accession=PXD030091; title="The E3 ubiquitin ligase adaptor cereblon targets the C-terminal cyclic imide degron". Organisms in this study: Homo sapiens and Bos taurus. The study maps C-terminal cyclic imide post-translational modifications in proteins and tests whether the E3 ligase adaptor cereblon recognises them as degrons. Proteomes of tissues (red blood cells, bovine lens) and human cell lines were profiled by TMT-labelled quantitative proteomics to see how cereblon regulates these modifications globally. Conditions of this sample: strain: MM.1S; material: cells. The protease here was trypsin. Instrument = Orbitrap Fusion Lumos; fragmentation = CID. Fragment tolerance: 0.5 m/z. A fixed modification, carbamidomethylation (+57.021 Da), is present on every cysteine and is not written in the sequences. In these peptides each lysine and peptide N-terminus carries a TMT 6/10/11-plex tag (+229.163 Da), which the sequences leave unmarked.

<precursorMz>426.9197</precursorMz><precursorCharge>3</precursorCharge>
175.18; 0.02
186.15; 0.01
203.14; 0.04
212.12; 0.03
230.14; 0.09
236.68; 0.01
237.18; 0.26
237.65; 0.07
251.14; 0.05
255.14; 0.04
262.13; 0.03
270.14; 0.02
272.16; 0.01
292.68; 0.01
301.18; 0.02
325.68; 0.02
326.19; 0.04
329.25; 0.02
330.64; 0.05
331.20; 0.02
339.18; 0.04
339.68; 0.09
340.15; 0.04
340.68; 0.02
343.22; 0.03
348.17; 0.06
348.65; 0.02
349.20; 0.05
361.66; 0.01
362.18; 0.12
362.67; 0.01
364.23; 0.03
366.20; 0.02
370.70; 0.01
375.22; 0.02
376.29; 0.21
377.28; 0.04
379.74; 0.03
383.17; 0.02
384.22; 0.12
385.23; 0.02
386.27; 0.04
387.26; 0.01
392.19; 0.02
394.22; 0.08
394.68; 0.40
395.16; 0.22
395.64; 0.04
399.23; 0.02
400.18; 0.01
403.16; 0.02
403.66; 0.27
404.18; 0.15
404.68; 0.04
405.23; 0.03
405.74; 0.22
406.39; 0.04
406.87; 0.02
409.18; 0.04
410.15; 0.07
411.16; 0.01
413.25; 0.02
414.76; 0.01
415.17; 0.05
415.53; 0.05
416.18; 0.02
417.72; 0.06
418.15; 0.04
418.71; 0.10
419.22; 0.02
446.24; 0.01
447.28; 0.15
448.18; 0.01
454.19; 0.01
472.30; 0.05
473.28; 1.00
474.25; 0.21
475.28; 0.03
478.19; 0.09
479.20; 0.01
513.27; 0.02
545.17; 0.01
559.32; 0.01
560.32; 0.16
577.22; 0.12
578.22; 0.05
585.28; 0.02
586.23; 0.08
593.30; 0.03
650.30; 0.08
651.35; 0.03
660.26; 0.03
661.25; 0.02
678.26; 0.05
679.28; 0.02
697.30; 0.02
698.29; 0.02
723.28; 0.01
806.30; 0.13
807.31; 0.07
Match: FAETQPK [80%]; alternatively DQGYLPK [10%]
The evidence is split between these peptides.
Precursor neutral mass: 1277.737 Da
Peak annotations, taking the likeliest candidate:
237.18,y2^2
339.68,b4^2
376.29,y1
394.68,b5-H2O^2
403.66,b5^2
473.28,y2
474.25,y2 iso1
577.22,b3
578.22,b3 iso1
678.26,b4
679.28,b4 iso1
806.30,b5
807.31,b5 iso1